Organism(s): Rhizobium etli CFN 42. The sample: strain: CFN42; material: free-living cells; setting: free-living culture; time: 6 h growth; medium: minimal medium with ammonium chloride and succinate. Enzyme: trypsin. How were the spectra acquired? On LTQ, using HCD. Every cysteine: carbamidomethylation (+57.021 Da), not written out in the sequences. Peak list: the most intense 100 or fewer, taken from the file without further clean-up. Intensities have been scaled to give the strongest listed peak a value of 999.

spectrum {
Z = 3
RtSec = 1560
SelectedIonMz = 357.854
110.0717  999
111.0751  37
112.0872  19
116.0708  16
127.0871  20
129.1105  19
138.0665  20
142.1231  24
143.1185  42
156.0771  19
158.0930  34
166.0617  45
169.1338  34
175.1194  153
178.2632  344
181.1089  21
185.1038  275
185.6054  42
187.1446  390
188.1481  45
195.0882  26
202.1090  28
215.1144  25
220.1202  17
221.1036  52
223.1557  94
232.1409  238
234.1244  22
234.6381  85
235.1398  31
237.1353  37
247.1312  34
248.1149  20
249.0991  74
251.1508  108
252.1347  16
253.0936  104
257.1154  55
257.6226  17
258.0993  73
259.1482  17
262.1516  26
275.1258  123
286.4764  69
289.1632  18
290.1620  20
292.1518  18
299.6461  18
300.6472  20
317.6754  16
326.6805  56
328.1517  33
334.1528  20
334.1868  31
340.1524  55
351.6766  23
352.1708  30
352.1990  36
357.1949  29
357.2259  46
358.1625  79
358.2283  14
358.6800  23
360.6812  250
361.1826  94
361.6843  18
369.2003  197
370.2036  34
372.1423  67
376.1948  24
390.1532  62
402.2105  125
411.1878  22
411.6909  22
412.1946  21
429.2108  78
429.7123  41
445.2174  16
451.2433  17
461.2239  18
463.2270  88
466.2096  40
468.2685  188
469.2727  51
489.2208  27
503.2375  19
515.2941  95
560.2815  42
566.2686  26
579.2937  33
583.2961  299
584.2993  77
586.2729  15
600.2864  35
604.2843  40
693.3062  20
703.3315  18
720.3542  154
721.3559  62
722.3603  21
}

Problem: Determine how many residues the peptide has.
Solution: The peptide has 9 residues.

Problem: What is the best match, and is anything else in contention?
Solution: TLHHDVHGR (firm, 99%)

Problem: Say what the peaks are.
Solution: 110.0717: immonium H; 187.1446: a2; 583.2961: y5; 185.1038: y3++; 360.6812: y6++; 232.1409: y2; 369.2003: y3; 468.2685: y4; 720.3542: y6; 175.1194: y1; 275.1258: HH internal; 251.1508: LH internal; 253.0936: HD internal; 361.1826: y6++ isotope; 223.1557: LH-CO internal; 234.6381: y4++; 429.2108: y7++; 584.2993: y5 isotope; 286.4764: y7+++; 390.1532: HHD internal; 721.3559: y6 isotope; 469.2727: y4 isotope; 188.1481: a2 isotope; 185.6054: y3++ isotope; 429.7123: y7++ isotope; 604.2843: b5; 111.0751: immonium H isotope; 237.1353: VH internal; 352.1990: b3; 158.0930: y1-NH3; 370.2036: y3 isotope; 247.1312: HH-CO internal; 235.1398: y4++ isotope; 334.1868: b3-H2O; 352.1708: y3-NH3; 489.2208: HHDV internal; 195.0882: HG internal; 566.2686: y5-NH3; 215.1144: y2-NH3; 351.6766: y6-H2O++; 722.3603: y6 2nd isotope; 112.0872: immonium R-NH3; 503.2375: LHHD internal; 703.3315: y6-NH3; 361.6843: y6++ 2nd isotope; 292.1518: y5++; 451.2433: y4-NH3; 586.2729: b5-H2O